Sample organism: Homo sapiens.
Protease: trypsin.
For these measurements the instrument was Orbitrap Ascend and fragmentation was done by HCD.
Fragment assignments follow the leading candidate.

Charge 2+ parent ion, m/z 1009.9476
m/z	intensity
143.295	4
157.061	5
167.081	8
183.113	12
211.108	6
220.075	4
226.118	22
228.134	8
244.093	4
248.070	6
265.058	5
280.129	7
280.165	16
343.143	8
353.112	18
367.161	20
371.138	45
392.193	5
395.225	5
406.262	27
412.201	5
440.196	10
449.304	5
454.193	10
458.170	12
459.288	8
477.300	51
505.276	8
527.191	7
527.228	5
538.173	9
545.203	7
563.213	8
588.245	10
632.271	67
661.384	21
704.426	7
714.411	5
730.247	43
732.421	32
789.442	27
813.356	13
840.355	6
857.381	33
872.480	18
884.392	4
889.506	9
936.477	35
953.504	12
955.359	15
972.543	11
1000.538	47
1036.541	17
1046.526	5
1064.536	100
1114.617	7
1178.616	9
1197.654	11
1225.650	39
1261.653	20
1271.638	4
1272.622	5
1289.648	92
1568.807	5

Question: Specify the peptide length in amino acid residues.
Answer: The peptide is 16 residues long.

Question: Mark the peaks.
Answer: y_3 +C(cam)SS = 353.11, y_6 +PS(ph)L = 730.25, y_8 +PQ = 955.36, b_1 +(tmtpro)-T = 406.26, b_2 +A = 477.30, b_4 +PS = 661.38, b_5 +A = 732.42, b_6 +G = 789.44, b_7 +M(ox) = 936.48, b_8 +Q = 1064.54, b_10 +PQ = 1289.65, y_6-H3PO4 = 632.27, y_8-H3PO4 = 857.38, b_2-H2O = 459.29, b_5-H2O = 714.41, b_7-CH4SO = 872.48, b_8-CH4SO = 1000.54, b_8-H2O = 1046.53, b_10-CH4SO = 1225.65, b_10-H2O = 1271.64, b_10-NH3 = 1272.62, b_13-H3PO4 = 1568.81, a_2 = 449.30, a_5 = 704.43, a_8 = 1036.54, a_10 = 1261.65, internal C(cam)S-CO = 220.08, internal QP = 226.12, internal C(cam)S = 248.07, internal PS(ph) = 265.06, internal PS(ph)LC(cam) = 538.17, internal PSAGM(ox)Q = 588.25

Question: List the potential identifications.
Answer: (tmtpro)-TAPSAGM(ox)QPQPS(ph)LC(cam)SS [high]

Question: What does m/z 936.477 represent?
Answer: m/z: 936.477 | Ion: b_7 | Description: the first 7 residues (TAPSAGM), charge 1+

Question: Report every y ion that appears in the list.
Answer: y3, y6 and y8.

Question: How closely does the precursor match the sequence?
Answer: The computed m/z is 1009.9478; the error is therefore -0.2 ppm.

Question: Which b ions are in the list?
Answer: b1, b2, b4, b5, b6, b7, b8 and b10.